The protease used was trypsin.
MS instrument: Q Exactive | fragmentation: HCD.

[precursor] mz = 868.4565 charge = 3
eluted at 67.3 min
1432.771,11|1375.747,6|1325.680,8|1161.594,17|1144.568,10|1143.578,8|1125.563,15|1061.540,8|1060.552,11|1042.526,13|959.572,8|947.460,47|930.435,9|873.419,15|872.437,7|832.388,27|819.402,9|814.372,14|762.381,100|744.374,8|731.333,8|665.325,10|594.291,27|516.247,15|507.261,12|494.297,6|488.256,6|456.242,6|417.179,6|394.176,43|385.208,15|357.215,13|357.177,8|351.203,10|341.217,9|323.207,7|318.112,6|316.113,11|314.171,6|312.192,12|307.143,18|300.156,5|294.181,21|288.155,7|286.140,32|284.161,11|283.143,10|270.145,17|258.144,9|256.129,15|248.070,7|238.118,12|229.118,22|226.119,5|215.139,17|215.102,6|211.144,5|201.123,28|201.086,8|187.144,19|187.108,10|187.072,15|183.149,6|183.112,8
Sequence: GDVVMTQTPLTLSVTIGQPASISC[+57.0215]K
Probability correct: 99%
Elemental formula: C111H191N29O38S2
Theoretical neutral mass: 2602.3346 Da
Mass error: +5.0 ppm
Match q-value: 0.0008
Assignments: {"183.112": "int. LS-H2O", "183.149": "int. PL-CO", "187.108": "int. SV", "187.144": "int. LT-CO", "201.123": "int. LS", "211.144": "int. PL", "215.102": "int. DV", "215.139": "int. LT", "226.119": "int. QP", "238.118": "int. PAS-H2O", "248.070": "int. SC[+57.0215]", "256.129": "int. PAS", "270.145": "int. SVT-H2O", "288.155": "int. SVT", "294.181": "int. TPL-H2O", "307.143": "y2", "312.192": "int. TPL", "314.171": "int. DVV", "394.176": "y3", "456.242": "int. PASIS", "507.261": "y4", "594.291": "y5", "665.325": "y6", "731.333": "b7", "744.374": "y7-H2O", "762.381": "y7", "814.372": "b8-H2O", "832.388": "b8", "872.437": "y8-H2O", "873.419": "y8-NH3", "930.435": "y9-NH3", "947.460": "y9", "1042.526": "b10", "1060.552": "y10", "1125.563": "b11-H2O", "1143.578": "b11", "1144.568": "y11-NH3", "1161.594": "y11", "1325.680": "b13-H2O"}